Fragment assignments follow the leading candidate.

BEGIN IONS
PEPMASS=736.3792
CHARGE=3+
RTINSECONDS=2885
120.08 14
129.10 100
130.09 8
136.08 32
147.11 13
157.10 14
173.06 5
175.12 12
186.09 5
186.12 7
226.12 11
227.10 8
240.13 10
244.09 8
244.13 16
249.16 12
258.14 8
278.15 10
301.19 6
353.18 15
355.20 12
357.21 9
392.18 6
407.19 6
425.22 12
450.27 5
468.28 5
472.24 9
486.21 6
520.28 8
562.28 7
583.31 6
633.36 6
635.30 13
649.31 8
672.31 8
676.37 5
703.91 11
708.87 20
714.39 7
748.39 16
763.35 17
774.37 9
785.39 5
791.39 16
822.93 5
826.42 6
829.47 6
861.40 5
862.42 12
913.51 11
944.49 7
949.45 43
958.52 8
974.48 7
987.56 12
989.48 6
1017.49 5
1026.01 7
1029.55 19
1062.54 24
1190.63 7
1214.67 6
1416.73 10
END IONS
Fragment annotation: imm. F = 120.08, a1 = 129.10, y1-NH3 = 130.09, imm. Y = 136.08, y1 = 147.11, b1 = 157.10, internal-PE = 227.10, internal-EK-H2O = 240.13, internal-DK = 244.13, internal-EK = 258.14, y2 = 278.15, internal-PEK = 355.20, internal-DKI = 357.21, a3 = 407.19, y3 = 425.22, internal-PEKL = 468.28, internal-DKID = 472.24, internal-YDKI = 520.28, y4 = 562.28, y5 = 649.31, b5 = 676.37, y12^2 = 708.87, y6 = 763.35, b6-NH3 = 774.37, b6 = 791.39, y14^2 = 822.93, y7 = 862.42, y8 = 949.45, b8 = 1017.49, y17^2 = 1026.01, y9 = 1062.54, y10 = 1190.63, y12 = 1416.73
Peptide matches: {"[Carbamyl]-LYDKIDPEKLSVNSHFMK": "99%"}
Theoretical neutral mass: 2206.1092 Da; Precursor mass error: +3.0 ppm; Bond coverage: 14 of 17; Taxon: Homo sapiens; Measured neutral mass: 2206.116 Da

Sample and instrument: The sample derives from Homo sapiens. Experimental condition: clinical group: histologically normal; time: fetal; material: testis; extract: basic reversed-phase peptide fractionation; method: basic reversed-phase fractionation, LTQ Orbitrap Elite; fraction: 25. Proteolysis: trypsin. Fragmentation mode: HCD.